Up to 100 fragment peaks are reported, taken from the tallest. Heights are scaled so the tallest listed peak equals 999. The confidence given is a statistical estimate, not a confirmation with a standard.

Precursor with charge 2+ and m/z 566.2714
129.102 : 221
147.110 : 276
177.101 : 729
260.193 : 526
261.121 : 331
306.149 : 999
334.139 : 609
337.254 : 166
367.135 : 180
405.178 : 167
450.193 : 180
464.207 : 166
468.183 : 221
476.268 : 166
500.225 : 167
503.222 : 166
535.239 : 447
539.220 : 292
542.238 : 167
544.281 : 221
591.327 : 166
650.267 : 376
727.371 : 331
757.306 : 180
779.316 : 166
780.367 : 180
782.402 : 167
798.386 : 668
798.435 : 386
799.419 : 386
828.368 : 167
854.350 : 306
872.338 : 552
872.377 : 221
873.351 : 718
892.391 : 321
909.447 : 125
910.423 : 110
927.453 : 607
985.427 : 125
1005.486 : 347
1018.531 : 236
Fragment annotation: y(1) 147.11; y(2) 260.19; y(4) 476.27; y(6) 727.37; y(8) 927.45; b(2) 334.14; b(3) 405.18; b(4) 542.24; b(7) 872.34; b(8) 985.43; y(1)-H2O 129.10; y(8)-H2O 909.45; y(8)-NH3 910.42; b(7)-H2O 854.35; a(1) 177.10; a(2) 306.15; int HNTD 468.18
Ranked matches:
1. (+57.02)-FEAHNTDLK (85%)
Calculated mass: 1130.5356 Da
Cleavages seen: 7 of 8
Measured neutral mass: 1130.528 Da

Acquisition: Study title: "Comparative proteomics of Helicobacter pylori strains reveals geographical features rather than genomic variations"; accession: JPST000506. Sample conditions: organism: Helicobacter pylori. The digestion used trypsin.